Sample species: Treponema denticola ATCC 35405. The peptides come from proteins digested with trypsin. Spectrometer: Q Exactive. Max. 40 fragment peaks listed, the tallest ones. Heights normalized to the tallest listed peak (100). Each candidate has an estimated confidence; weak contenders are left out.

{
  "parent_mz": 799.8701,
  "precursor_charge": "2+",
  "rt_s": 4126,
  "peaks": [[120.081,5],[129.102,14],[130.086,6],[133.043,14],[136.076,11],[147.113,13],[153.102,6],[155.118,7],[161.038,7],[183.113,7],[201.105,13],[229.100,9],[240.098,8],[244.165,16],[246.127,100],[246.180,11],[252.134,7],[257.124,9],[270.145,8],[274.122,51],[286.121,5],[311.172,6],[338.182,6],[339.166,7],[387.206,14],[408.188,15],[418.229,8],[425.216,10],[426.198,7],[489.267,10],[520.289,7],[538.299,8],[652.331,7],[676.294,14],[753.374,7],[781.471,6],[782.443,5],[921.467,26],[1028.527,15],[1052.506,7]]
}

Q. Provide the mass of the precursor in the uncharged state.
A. The expression (m/z − 1.00728) × 2 evaluates to 1597.726 Da.

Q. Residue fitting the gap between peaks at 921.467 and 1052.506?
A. The spacing of 131.039 matches methionine (M), whose residue mass is 131.040.

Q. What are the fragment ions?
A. y1-H2O at 129.102, y1-NH3 at 130.086, a1 at 133.043, immonium Y at 136.076, y1 at 147.113, MP-CO internal at 201.105, MP internal at 229.100, a2 at 246.127, y2 at 246.180, PAT-H2O internal at 252.134, PAT internal at 270.145, b2 at 274.122, b3 at 387.206, y4 at 418.229, y5 at 489.267, y6 at 652.331, y7 at 753.374, y9 at 921.467, y10 at 1052.506

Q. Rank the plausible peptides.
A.
1. C(+57.02)ILC(+57.02)MPATYAGDVK [99%]